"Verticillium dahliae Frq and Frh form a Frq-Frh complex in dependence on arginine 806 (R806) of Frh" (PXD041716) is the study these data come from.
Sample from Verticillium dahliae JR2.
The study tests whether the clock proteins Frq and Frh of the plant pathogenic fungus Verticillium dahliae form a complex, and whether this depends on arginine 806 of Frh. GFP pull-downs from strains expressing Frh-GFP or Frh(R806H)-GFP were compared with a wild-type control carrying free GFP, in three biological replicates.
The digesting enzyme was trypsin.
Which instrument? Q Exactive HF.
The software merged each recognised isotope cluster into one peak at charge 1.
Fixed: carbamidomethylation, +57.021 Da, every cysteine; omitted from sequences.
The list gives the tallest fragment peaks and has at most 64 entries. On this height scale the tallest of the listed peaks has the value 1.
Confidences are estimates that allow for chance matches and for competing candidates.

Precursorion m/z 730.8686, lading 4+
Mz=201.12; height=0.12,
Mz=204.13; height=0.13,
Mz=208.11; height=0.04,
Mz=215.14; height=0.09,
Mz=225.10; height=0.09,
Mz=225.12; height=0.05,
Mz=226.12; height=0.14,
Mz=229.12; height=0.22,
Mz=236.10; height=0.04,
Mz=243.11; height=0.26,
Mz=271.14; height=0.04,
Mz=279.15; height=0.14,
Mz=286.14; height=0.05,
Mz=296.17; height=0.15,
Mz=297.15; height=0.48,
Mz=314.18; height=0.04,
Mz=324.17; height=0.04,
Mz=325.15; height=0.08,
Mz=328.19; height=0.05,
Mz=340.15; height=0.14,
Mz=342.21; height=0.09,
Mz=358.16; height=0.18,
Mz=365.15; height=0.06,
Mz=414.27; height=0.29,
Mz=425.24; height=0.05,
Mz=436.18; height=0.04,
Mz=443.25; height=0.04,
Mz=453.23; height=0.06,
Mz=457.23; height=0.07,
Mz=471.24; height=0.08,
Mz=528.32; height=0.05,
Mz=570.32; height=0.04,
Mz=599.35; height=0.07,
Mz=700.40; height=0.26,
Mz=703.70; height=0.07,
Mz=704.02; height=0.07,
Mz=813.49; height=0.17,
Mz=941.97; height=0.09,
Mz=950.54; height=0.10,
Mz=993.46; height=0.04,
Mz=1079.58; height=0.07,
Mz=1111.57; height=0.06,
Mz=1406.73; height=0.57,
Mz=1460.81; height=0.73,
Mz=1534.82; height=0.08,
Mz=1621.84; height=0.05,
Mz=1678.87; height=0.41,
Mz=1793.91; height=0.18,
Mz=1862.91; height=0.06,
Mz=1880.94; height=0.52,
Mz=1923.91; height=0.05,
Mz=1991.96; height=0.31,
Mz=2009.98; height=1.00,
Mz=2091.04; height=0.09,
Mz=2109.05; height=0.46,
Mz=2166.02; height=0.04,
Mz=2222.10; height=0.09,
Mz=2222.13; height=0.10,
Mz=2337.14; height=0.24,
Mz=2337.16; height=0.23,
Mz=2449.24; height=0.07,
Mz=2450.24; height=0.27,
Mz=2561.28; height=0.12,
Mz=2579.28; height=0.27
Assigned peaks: internal VE-CO at 201.12, y2 at 204.13, internal LT at 215.14, b3-H2O at 225.10, internal VE at 229.12, b3 at 243.11, internal NGV at 271.14, internal GVE at 286.14, b4-H2O at 324.17, b4-NH3 at 325.15, internal DLV at 328.19, internal ELD-H2O at 340.15, internal ELD at 358.16, y4 at 414.27, internal ELDL at 471.24, y5 at 528.32, y6 at 599.35, y7 at 700.40, y8 at 813.49, y9 at 950.54, y10 at 1079.58, y21++ at 1111.57, y13 at 1406.73, y14 at 1534.82, y15 at 1621.84, y16 at 1678.87, y17 at 1793.91, y18-H2O at 1862.91, y18 at 1880.94, y19-H2O at 1991.96, y19 at 2009.98, y20-H2O at 2091.04, y20 at 2109.05, y21 at 2222.13, y22 at 2337.16, y23 at 2450.24, y24-H2O at 2561.28, y24 at 2579.28
Matches:
- ANGVELDLVESDGSKPTEEHLTANPLGK, 99%
Molecular formula: C124H202N34O47 | Error: -0.3 ppm | Organism: Verticillium dahliae | Measured neutral mass: 2919.445 Da | Residues whose order the peaks leave open: A1-G3, P16-E18, P25-L26, G27-K28